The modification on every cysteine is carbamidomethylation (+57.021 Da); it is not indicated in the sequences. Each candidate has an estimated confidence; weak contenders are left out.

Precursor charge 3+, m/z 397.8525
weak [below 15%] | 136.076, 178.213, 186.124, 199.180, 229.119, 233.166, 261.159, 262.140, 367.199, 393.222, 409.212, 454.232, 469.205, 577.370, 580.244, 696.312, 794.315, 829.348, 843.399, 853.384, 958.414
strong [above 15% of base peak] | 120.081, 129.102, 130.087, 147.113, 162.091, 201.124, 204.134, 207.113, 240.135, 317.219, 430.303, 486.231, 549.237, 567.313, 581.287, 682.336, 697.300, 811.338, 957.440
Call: SFNYRDFDK [near certain]
Mods: none | Formula: C54H74N14O17 | Error: +0.0 ppm | Cleavages seen: 5 of 8 | Precursor neutral mass: 1190.536 Da | Order not shown by the fragments: S1-F2, Y4-D6
Interpreted peaks: 147.113 y1+; 262.140 y2+; 409.212 y3+; 843.399 y6+; 957.440 y7+; 129.102 y1-H2O+; 130.087 y1-NH3+; 207.113 a2+; 581.287 internal-FNYR; 120.081 imm. F; 136.076 imm. Y

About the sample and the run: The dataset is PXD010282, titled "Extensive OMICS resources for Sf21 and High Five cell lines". The study covers Spodoptera frugiperda and Trichoplusia ni. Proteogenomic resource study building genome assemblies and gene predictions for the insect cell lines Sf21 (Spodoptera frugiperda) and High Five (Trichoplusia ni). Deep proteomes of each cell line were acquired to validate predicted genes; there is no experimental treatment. The peptides result from digestion with trypsin. Peaks come from MaxQuant's processed lists, in which most multiply charged fragments are given as 1+.